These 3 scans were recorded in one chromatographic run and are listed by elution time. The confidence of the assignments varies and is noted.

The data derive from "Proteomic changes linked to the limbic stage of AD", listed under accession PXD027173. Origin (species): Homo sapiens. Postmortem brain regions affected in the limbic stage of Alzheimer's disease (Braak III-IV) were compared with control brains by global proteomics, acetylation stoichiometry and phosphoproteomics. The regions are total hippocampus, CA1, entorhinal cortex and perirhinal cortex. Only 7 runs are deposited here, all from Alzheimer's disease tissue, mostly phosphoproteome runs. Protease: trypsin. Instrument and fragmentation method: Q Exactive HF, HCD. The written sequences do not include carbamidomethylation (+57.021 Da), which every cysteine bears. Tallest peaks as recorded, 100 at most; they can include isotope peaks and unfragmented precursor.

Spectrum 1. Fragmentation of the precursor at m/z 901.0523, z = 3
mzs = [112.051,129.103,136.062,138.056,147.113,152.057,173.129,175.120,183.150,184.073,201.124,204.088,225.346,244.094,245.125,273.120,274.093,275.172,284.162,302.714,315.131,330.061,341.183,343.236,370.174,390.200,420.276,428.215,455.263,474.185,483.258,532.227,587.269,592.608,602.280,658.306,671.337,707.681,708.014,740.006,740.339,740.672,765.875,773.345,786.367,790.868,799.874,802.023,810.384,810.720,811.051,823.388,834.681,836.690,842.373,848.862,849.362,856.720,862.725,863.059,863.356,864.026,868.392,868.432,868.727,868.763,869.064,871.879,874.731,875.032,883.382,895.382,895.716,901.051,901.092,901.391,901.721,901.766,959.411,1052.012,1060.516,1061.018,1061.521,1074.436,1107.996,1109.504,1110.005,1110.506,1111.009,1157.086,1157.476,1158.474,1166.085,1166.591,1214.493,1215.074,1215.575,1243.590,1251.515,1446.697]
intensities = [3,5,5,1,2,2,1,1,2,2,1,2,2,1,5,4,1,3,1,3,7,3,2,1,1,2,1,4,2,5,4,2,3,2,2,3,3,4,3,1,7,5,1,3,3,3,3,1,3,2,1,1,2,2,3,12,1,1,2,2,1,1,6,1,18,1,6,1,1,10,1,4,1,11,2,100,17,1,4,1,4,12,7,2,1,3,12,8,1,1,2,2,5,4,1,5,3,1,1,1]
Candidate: LSTDDLKTEEEGKT[Phospho]DGEGNPDDGAK
Estimated probability: 0.85
Mods: phosphorylation on T14 | Elemental formula: C105H170N29O52P | Calculated mass: 2700.1287 Da | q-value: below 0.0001
Fragment matches: parent^3 (901.051), parent-H3PO4^3 (868.392), y(1)-H2O (129.103), parent-NH3^3 (895.382), y(10) (959.411), y(8) (773.345), y(3) (275.172), y(12)-H3PO4 (1157.476), y(6) (602.280), y(11) (1074.436), y(1) (147.113), y(4) (390.200), b(5) (532.227), y(12)-H3PO4 M+1 (1158.474), b(13) (1446.697), a(2) (173.129), b(15)^2 (871.879), b(15)-NH3^2 (863.356), b(3)-H2O (284.162), b(2) (201.124), parent-NH3^3 M+1 (895.716)

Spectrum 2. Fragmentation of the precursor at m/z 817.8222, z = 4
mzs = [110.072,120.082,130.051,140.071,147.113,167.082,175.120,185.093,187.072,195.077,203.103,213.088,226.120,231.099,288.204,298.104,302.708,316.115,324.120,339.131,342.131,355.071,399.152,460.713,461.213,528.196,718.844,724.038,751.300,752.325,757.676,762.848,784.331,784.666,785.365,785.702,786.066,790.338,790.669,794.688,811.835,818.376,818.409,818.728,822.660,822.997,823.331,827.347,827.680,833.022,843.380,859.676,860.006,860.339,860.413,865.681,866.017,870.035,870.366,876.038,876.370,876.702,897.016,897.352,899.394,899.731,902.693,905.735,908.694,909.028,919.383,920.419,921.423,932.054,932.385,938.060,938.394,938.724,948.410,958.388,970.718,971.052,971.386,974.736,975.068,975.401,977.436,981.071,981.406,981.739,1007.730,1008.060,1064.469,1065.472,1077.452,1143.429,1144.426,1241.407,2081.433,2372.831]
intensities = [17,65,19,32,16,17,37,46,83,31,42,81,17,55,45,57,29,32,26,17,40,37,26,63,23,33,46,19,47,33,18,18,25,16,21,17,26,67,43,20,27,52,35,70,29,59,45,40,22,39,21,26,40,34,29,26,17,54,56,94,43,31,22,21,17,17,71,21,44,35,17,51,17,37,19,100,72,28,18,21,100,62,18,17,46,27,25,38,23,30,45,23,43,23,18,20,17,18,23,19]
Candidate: ETEGEEQSQYMHVGS[Phospho]CQHLSSS[Phospho]AEELR
Estimated probability: 0.60
Runners-up: ETEGEEQSQYMHVGS[Phospho]CQHLS[Phospho]SSAEELR [0.15]; ETEGEEQSQYMHVGS[Phospho]CQHLSS[Phospho]SAEELR [0.10]
Fragment matches (first sequence): b(2)-H2O (213.088), y(20)^3 M+1 (822.997), b(2) (231.099), y(2) (288.204), y(20)^3 M+2 (823.331), a(2) (203.103), b(3)-H2O (342.131), y(1) (175.120), b(5)-H2O (528.196), y(20)^3 (822.660), y(8)-H3PO4 (860.413), y(14)-H3PO4^2 (811.835), b(4)-H2O (399.152), y(6) (784.331), y(8) (958.388), immonium H (110.072)

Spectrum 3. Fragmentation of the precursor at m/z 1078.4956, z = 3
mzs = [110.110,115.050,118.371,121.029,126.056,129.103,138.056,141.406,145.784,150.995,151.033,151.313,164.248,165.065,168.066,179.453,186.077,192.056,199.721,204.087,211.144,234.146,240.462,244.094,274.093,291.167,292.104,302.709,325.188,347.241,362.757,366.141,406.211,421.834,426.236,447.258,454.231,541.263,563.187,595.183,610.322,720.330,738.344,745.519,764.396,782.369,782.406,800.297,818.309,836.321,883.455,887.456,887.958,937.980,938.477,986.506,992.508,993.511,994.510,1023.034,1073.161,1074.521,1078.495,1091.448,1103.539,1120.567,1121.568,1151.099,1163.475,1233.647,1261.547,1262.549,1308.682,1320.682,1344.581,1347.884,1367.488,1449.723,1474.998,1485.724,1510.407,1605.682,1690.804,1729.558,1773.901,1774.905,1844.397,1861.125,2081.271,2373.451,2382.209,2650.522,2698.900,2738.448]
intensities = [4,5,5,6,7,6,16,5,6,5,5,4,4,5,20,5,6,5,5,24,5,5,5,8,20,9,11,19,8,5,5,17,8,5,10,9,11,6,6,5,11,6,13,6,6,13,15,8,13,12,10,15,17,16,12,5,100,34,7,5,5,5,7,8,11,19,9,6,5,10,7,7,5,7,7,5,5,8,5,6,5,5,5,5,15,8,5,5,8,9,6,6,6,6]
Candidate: S[Phospho]NT[Phospho]PTSSVPSAAVTPLNESLQPLGDYGVGSK
Estimated probability: 0.35
Runners-up: SNT[Phospho]PTSS[Phospho]VPSAAVTPLNESLQPLGDYGVGSK [0.15]; S[Phospho]NTPTSS[Phospho]VPSAAVTPLNESLQPLGDYGVGSK [0.10]; SNT[Phospho]PT[Phospho]SSVPSAAVTPLNESLQPLGDYGVGSK [0.10]
Fragment matches (first sequence): y(10) (992.508), y(10) M+1 (993.511), y(11) (1120.567), y(17)^2 M+1 (887.958), y(18)^2 (937.980), y(17)^2 (887.456), y(17) (1773.901), y(8) (782.369), y(18)^2 M+1 (938.477), b(8)-H3PO4 (836.321), y(6) (610.322), y(11)-NH3 (1103.539), int(PLNE) (454.231), int(TPLN) (426.236), y(12) (1233.647), y(3) (291.167), y(5) (447.258), y(11) M+1 (1121.568), b(11)-H3PO4 (1091.448), y(17) M+1 (1774.905), int(PLN) (325.188), y(14) (1449.723), b(13)-H3PO4 M+1 (1262.549), y(13) (1320.682), parent^3 (1078.495), b(13)-H3PO4 (1261.547), y(10) M+2 (994.510), y(24)-NH3 (2382.209), int(PLNES) (541.263), b(5)-H3PO4 (563.187), y(1)-H2O (129.103), y(2) (234.146), y(20)^2 (1023.034)